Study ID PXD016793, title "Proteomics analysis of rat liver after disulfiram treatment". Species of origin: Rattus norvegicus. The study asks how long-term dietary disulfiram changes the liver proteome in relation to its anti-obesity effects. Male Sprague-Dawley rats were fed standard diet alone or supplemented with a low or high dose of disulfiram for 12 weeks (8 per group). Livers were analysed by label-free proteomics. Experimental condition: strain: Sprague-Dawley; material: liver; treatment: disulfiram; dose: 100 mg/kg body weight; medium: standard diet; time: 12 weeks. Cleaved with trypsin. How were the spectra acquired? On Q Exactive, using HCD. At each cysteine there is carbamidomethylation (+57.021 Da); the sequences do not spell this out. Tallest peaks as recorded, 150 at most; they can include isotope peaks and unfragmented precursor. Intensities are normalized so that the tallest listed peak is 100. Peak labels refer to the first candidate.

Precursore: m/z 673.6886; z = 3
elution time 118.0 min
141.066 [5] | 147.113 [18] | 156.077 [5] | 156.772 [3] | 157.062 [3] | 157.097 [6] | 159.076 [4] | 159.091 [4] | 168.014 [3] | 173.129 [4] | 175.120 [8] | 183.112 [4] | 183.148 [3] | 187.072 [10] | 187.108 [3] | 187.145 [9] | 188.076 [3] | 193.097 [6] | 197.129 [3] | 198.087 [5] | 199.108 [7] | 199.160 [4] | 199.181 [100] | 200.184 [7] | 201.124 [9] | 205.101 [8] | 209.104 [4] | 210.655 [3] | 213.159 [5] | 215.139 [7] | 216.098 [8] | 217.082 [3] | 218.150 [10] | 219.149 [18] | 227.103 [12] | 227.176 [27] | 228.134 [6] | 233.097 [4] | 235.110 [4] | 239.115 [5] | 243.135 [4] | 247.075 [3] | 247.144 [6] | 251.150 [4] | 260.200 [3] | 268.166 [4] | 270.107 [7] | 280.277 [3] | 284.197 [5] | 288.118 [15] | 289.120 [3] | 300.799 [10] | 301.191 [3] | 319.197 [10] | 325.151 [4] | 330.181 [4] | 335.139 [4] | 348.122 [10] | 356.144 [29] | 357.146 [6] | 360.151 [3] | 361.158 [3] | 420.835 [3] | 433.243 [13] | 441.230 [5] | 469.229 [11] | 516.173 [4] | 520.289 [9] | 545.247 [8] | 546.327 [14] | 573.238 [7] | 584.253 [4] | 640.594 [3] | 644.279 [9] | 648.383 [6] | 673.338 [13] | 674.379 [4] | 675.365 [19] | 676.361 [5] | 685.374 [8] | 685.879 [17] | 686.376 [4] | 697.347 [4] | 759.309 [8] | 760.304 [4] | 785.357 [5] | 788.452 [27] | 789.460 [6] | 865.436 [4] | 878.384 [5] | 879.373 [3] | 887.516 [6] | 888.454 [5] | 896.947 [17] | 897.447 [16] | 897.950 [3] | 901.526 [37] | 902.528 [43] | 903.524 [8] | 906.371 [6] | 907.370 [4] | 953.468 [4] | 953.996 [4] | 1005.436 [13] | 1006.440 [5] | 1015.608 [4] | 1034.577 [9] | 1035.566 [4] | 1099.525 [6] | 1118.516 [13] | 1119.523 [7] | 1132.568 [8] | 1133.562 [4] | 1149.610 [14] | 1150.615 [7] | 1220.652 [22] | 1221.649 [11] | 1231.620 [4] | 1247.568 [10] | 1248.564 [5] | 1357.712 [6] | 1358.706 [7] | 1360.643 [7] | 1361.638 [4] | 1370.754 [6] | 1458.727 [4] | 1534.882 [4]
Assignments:
y1: 147.11
y2: 218.15
y3: 319.20
y4: 433.24
y5: 546.33
y6: 675.37
y7: 788.45
y8: 887.52
y10: 1149.61
y11: 1220.65
y12: 1357.71
y16++: 896.95
b2: 227.18
b3: 284.20
b11: 1231.62
y2-NH3: 201.12
y3-H2O: 301.19
a2: 199.18
a2 iso1: 200.18
y7 iso1: 789.46
y16++ iso1: 897.45
y16++ iso2: 897.95
y10 iso1: 1150.62
y11 iso1: 1221.65
y12 iso1: 1358.71
Best hit: LLGYNTHADFVLELNTAK
ID confidence: firm, 99%
Other candidates: none in contention
PTMs: none; Calculated mass: 2018.0473 Da; Matched intensity: 36%; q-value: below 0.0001; From protein: Neurolysin, mitochondrial (Nln, P42676); Residues: 293-310; Protein's organism: Rattus norvegicus; Precursor neutral mass: 2018.044 Da; Residues whose order the peaks leave open: Y4-T6, D9-F10